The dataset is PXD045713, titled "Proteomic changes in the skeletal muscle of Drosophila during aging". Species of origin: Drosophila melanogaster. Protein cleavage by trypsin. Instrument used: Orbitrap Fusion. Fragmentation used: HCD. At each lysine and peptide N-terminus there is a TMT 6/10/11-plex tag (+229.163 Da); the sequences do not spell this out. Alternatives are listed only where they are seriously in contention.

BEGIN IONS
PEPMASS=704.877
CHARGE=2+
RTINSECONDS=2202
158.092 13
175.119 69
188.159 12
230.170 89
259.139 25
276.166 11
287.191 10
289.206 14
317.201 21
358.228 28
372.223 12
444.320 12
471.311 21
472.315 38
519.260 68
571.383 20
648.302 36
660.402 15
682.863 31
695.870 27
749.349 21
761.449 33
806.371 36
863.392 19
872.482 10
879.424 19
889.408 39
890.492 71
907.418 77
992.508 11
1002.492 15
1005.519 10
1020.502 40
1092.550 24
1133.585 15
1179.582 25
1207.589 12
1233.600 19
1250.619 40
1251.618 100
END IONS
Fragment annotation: [(175.12, "y(1) +R"), (276.17, "y(2) +T"), (660.40, "y(6)"), (761.45, "y(7) +T"), (890.49, "y(8) +E"), (1005.52, "y(9) +D"), (1092.55, "y(10) +S"), (317.20, "b(1) +S"), (519.26, "b(3) +SD"), (648.30, "b(4) +E"), (749.35, "b(5) +T"), (806.37, "b(6) +G"), (907.42, "b(7) +T"), (1020.50, "b(8) +L"), (1133.59, "b(9) +L"), (158.09, "y(1)-NH3"), (259.14, "y(2)-NH3"), (372.22, "y(3)-NH3"), (872.48, "y(8)-H2O"), (889.41, "b(7)-H2O"), (1002.49, "b(8)-H2O"), (289.21, "a(1)"), (879.42, "a(7)"), (992.51, "a(8)"), (695.87, "precursor-H2O++"), (230.17, "whole tag")]
Match: SSDETGTLLTR, near certain, 99%
PTMs: only the fixed ones | Molecular formula: C55[13C]4H102N15[15N]O23 | Calculated mass: 1407.7408 Da | Bonds covered: 10 of 10 | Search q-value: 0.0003 | Protein match: LD45607p (CG31879, Q7KTG0) | Position in protein: 32-42 | Species: Drosophila melanogaster